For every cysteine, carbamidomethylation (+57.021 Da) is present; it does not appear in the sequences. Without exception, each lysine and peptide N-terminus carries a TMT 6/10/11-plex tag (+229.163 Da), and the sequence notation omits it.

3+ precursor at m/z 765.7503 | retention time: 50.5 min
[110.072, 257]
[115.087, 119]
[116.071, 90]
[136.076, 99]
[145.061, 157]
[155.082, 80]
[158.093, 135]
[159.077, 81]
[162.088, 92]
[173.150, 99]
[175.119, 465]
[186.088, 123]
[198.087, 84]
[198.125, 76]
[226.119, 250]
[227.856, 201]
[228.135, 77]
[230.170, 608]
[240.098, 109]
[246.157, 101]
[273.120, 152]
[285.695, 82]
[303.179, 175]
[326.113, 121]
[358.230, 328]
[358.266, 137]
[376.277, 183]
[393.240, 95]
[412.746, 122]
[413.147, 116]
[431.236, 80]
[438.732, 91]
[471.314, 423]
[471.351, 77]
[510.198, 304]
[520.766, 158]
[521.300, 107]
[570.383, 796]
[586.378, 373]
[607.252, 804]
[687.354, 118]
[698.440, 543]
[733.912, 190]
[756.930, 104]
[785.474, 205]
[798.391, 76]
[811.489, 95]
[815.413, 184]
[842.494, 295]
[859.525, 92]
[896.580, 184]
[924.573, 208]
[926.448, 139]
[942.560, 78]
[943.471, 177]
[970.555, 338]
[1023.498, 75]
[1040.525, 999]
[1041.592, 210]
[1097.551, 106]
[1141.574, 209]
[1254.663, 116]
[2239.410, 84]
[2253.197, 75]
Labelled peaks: 175.119 is y1 | 303.179 is y2 | 431.236 is y3 | 687.354 is y5 | 815.413 is y6 | 943.471 is y7 | 1040.525 is y8 | 520.766 is y8(2+) | 1141.574 is y9 | 1254.663 is y10 | 358.230 is b1 | 471.314 is b2 | 570.383 is b3 | 698.440 is b4 | 785.474 is b5 | 842.494 is b6 | 970.555 is b7 | 1041.592 is b8 | 158.093 is y1-NH3 | 798.391 is y6-NH3 | 926.448 is y7-NH3 | 1023.498 is y8-NH3 | 942.560 is a7 | 145.061 is int. SG | 186.088 is int. GQ | 198.125 is int. PQ-CO | 226.119 is int. PQ | 228.135 is int. VQ | 273.120 is int. QSG | 230.170 is intact tag
Proposed sequence: QIVQSGQALTPQQQQQQR, very high
Monoisotopic mass: 2294.2294 Da | Error: -0.1 ppm | Share of listed intensity explained: 60% | Bond coverage: 16 of 17 | Source protein: PAX-interacting protein 1 (Ptip, Q9VUB7) | Termini: one end was not made by the enzyme | Order not shown by the fragments: none

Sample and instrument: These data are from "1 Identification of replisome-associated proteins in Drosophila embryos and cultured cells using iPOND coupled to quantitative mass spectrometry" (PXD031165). Sampled organism(s): Drosophila melanogaster. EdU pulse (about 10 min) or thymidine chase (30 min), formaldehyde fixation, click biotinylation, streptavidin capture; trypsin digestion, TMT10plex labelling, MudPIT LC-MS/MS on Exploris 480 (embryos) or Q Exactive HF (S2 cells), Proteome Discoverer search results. The sample: extract: iPOND streptavidin pull-down of EdU-labelled nascent chromatin; multiplexed conditions: EdU pulse and thymidine chase replicates. Protease: trypsin. Fragmented using HCD.